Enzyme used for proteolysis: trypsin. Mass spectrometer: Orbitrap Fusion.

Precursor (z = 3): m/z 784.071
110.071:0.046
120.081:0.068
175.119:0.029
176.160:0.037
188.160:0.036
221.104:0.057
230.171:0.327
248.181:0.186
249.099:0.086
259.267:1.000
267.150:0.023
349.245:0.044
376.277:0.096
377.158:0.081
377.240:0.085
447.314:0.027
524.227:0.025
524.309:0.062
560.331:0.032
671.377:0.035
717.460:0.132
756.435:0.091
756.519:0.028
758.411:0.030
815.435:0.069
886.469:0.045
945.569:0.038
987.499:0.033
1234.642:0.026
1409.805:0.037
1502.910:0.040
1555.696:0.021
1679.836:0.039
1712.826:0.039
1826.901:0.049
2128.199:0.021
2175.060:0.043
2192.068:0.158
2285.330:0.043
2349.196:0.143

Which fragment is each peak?
120.081 imm. F, 175.119 y1, 230.171 intact tag, 349.245 a1, 377.240 b1, 524.309 b2, 671.377 b3, 717.460 y4, 758.411 b4, 815.435 b5, 886.469 b6, 945.569 y6, 1234.642 y8, 1679.836 y13, 1826.901 y14

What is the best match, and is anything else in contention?
1. [+229.1629]-FFFSGATEC[+57.0215]ELDK[+229.1629]QGR - very strong

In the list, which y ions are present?
y1, y4, y6, y8, y13 and y14.

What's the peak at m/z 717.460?
m/z 717.460 corresponds to y4, i.e. the last 4 residues (KQGR), charge 1+.

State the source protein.
Transcriptional regulator MraZ (mraZ, P55343), residues 71 to 86.